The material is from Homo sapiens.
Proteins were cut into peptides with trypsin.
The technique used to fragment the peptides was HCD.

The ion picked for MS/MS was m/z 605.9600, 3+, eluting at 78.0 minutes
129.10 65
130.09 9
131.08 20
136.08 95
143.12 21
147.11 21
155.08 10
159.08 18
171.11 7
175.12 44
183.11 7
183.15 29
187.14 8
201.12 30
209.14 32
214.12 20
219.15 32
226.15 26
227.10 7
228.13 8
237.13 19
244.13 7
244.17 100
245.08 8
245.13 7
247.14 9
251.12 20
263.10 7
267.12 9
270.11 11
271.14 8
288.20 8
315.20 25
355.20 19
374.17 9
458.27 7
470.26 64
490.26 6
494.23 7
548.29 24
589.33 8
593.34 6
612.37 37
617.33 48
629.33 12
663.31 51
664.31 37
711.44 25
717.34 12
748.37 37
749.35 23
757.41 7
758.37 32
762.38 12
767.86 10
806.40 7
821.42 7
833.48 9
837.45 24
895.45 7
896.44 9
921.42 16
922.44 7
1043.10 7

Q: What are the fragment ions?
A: 147.11 = y1+ | 244.17 = y2+ | 470.26 = y4+ | 617.33 = y5+ | 748.37 = y6+ | 895.45 = y7+ | 159.08 = b2+ | 629.33 = b6+ | 758.37 = b7+ | 129.10 = y1-H2O+ | 130.09 = y1-NH3+ | 226.15 = y2-H2O+ | 355.20 = y3-H2O+ | 131.08 = a2+ | 374.17 = internal-FPE | 136.08 = imm(Y)

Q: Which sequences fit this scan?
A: SAVKNEEYFMFPEPK
Reliability: 99%

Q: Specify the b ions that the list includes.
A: b2, b6 and b7.